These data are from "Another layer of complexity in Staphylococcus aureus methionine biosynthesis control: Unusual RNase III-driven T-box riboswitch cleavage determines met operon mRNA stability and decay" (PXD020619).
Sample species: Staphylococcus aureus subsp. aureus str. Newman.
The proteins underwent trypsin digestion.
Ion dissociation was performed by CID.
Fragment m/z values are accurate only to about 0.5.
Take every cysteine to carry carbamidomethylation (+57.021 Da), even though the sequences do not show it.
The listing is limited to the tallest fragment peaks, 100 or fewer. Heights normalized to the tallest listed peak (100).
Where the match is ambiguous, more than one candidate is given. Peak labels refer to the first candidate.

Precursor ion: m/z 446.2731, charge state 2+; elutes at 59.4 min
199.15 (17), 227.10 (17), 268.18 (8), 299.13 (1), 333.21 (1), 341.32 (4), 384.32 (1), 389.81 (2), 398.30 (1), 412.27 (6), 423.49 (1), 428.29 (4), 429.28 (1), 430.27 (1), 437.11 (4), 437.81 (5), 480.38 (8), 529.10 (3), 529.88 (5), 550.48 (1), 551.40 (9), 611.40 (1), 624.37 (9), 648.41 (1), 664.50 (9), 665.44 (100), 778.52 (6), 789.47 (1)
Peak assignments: {"268.18": "y2 +LK[Label:13C(6)15N(2)]", "480.38": "y4 +PD", "551.40": "y5 +A", "665.44": "y6 +N", "778.52": "y7 +L", "227.10": "b2 +IL", "341.32": "b3 +N", "412.27": "b4 +A", "624.37": "b6 +PD", "199.15": "a2"}
Candidate peptides: {"ILNAPDLK[Label:13C(6)15N(2)]": "99%"}
PTMs: a heavy SILAC label on K8
Chemical formula: C34[13C]6H70N8[15N]2O12
Intensity explained: 81%
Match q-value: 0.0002
Organism: Staphylococcus aureus
Measured neutral mass: 890.532 Da
Order taken from the database: P5-D6, L7-K8